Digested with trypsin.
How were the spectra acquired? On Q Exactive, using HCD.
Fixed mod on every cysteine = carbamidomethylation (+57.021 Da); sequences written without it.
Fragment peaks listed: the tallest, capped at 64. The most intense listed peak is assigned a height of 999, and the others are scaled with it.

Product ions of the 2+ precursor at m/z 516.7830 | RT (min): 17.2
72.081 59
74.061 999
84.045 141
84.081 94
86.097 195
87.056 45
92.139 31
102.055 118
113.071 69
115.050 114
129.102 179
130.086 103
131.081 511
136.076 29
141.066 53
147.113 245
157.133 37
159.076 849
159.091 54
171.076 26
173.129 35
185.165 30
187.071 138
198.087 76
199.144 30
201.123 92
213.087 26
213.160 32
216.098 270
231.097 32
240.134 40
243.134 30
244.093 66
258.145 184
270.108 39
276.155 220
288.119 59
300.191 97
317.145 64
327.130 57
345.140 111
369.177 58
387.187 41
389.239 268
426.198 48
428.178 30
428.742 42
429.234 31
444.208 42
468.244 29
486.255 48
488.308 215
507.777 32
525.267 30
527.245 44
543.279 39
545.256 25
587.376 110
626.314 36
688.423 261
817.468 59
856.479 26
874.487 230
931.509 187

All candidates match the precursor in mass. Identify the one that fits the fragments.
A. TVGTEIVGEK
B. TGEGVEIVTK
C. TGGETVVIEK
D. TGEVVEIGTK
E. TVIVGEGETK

C fits best. Counting the matched b and y ions gives 5 for A, 8 for B, 13 for C, 7 for D and 3 for E.

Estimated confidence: near certain, 99%
Fragment matches: 147.113 = y1 | 276.155 = y2 | 389.239 = y3 | 488.308 = y4 | 587.376 = y5 | 688.423 = y6 | 817.468 = y7 | 874.487 = y8 | 931.509 = y9 | 159.076 = b2 | 216.098 = b3 | 345.140 = b4 | 545.256 = b6 | 129.102 = y1-H2O | 130.086 = y1-NH3 | 258.145 = y2-H2O | 856.479 = y8-H2O | 428.742 = y8-H2O^2 | 429.234 = y8-NH3^2 | 141.066 = b2-H2O | 198.087 = b3-H2O | 327.130 = b4-H2O | 428.178 = b5-H2O | 527.245 = b6-H2O | 626.314 = b7-H2O | 74.061 = a1 | 131.081 = a2 | 317.145 = a4 | 507.777 = prec-H2O^2 | 87.056 = int. GG-CO | 115.050 = int. GG | 173.129 = int. TV-CO | 185.165 = int. VI-CO | 187.071 = int. GE | 199.144 = int. VV | 201.123 = int. TV | 213.087 = int. ET-H2O | 213.160 = int. VI | 231.097 = int. ET | 243.134 = int. IE | 244.093 = int. GGE | 270.108 = int. GET-H2O | 288.119 = int. GET | 300.191 = int. TVV | 387.187 = int. GETV | 72.081 = V immonium | 84.045 = E-H2O immonium | 84.081 = K-NH3 immonium | 86.097 = L/I immonium | 102.055 = E immonium